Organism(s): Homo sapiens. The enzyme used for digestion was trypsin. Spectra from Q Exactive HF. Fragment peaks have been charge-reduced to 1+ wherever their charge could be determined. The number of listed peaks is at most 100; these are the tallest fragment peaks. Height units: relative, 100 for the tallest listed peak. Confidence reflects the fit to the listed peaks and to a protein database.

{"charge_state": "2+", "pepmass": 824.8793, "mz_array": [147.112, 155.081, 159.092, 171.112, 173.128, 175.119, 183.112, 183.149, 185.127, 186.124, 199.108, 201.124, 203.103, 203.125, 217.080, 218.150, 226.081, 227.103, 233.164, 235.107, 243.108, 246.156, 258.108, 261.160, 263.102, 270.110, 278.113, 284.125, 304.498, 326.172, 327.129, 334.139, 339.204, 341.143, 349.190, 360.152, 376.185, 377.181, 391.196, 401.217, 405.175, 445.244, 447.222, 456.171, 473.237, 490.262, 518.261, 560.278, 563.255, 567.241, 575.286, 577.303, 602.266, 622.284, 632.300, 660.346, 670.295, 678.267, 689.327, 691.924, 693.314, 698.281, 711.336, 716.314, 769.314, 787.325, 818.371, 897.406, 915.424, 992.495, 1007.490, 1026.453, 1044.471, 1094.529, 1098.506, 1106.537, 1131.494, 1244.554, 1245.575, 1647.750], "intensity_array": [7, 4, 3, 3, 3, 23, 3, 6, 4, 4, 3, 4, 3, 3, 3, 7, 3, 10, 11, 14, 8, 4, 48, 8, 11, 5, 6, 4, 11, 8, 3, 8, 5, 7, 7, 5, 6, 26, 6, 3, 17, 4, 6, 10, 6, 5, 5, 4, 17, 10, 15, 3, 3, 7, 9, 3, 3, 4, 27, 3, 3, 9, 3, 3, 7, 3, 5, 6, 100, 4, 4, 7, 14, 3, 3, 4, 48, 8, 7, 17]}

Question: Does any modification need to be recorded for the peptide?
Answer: Nope.

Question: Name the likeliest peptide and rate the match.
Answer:
#1 AADFLSEPEGGPEMAK (very strong, 99%)

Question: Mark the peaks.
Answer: y1 at 147.112; y2 at 218.150; y3 at 349.190; y5 at 575.286; y6 at 632.300; y7 at 689.327; y8 at 818.371; y9 at 915.424; y10 at 1044.471; y11 at 1131.494; b3 at 258.108; b4 at 405.175; b5 at 518.261; y2-NH3 at 201.124; y9-H2O at 897.406; y10-H2O at 1026.453; a4 at 377.181; a5 at 490.262; internal GP at 155.081; internal EP-CO at 199.108; internal SE at 217.080; internal EP at 227.103; internal FL-CO at 233.164; internal DF-CO at 235.107; internal FL at 261.160; internal DF at 263.102; internal PEG at 284.125; internal ADF at 334.139; internal PEGG at 341.143; internal DFL at 376.185; internal ADFL at 447.222; internal PEGGPE at 567.241

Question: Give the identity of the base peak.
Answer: That peak, m/z 915.424, is y9: the last 9 residues (PEGGPEMAK), charge 1+.

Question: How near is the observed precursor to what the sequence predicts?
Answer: The m/z should be 824.8798 in theory, so the error is -0.6 ppm.

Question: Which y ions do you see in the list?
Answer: y1, y2, y3, y5, y6, y7, y8, y9, y10 and y11.

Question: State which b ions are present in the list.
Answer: b3, b4 and b5.